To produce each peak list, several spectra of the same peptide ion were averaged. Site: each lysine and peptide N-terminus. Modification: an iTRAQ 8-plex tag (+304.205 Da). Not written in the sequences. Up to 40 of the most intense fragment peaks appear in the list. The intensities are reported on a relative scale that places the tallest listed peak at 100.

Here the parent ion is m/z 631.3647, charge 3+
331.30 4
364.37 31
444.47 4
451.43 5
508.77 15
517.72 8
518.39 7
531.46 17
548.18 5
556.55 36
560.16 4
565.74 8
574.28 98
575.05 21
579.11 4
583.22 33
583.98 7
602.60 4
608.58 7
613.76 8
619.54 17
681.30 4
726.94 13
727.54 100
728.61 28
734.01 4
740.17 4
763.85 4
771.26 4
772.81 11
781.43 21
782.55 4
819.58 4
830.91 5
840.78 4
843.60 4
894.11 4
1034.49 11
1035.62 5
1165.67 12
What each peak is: 331.30 = y3, 364.37 = y7++, 444.47 = y4, 517.72 = b7-H2O++, 531.46 = y5, 556.55 = y11++, 574.28 = b8-H2O++, 583.22 = b8++, 727.54 = y7, 728.61 = y7 iso1, 772.81 = b12-H2O++, 781.43 = b4 or b12++, 1034.49 = b7-H2O, 1035.62 = b7-H2O iso1, 1165.67 = b8
Possible identities:
1) DLTFPSSIPVSLVGR - fairly confident, 90%
Modifications: only the fixed ones
Theoretical neutral mass: 1891.0722 Da
From protein: Phototropin-2 (PHOT2, P93025)
Residues the ladder does not order: D1-F4, P5-I8, P9-V10, V13-R15

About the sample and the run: Origin (species): Arabidopsis thaliana. Precursor fragmentation: CID. Fragments were measured at unit resolution, so match them within 0.5 m/z.